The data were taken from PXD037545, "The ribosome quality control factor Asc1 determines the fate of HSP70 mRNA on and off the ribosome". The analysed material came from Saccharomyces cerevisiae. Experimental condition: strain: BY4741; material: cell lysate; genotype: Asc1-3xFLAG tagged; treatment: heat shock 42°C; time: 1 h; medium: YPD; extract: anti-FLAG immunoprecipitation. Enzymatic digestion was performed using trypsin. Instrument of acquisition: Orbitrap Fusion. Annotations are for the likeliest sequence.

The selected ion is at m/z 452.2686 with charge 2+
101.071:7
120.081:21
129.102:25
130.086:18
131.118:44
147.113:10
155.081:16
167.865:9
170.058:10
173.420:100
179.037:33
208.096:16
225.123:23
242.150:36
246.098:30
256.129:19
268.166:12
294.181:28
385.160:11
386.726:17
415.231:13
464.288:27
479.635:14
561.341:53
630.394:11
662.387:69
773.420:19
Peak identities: 147.113 is y1 +K | 294.181 is y2 +F | 464.288 is y4 +GL | 561.341 is y5 +P | 662.387 is y6 +T | 242.150 is b2 +LQ | 129.102 is y1-H2O | 130.086 is y1-NH3 | 773.420 is y7-NH3 | 386.726 is y7-H2O 2+ | 225.123 is b2-NH3 | 155.081 is PG internal | 256.129 is TPG internal | 268.166 is PGL internal | 415.231 is PGLF internal | 101.071 is immonium Q | 120.081 is immonium F
ID: LQTPGLFK
Confidence in the match: firm
Alternatives: nothing close
PTMs: none
Formula: C43H70N10O11
Theoretical neutral mass: 902.5226 Da
Intensity explained: 60%
Source protein: Sister chromatid cohesion protein PDS5 (PDS5, Q04264)
Location: 607-614
Precursor neutral mass: 902.523 Da
Residues the ladder does not order: L1-Q2, G5-L6